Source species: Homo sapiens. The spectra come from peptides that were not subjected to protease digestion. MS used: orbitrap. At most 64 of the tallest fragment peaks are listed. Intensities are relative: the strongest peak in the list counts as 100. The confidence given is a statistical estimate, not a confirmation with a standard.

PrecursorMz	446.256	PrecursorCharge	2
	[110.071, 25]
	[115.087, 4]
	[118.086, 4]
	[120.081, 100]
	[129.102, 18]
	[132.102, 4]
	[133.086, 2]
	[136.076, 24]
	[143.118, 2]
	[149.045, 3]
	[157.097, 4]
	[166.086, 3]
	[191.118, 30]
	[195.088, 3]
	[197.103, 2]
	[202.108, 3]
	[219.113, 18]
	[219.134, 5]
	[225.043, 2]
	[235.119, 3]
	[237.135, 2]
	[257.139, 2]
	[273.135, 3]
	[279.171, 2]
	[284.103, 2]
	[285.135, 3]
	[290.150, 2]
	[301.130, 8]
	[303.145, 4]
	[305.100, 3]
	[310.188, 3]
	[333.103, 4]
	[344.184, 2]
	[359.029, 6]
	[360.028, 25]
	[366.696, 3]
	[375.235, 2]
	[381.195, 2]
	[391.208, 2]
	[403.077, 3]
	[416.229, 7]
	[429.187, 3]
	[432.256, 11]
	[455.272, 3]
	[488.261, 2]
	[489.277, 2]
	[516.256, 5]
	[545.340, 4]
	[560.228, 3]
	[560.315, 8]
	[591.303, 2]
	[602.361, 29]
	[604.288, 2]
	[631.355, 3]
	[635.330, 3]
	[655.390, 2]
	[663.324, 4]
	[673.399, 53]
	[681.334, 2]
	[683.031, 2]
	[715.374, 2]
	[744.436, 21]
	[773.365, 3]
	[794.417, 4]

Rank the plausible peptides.
FAAGLGRSL
Conf.: very high

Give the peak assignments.
imm. F at 120.081 | y(1) at 132.102 | a(2) at 191.118 | b(2) at 219.113 | y(2) at 219.134 | b(3) at 290.150 | y(3) at 375.235 | y(4) at 432.256 | y(5) at 545.340 | y(6) at 602.361 | y(7)-H2O at 655.390 | y(7) at 673.399 | y(8) at 744.436

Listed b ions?
b2 and b3.

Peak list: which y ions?
y1, y2, y3, y4, y5, y6, y7 and y8.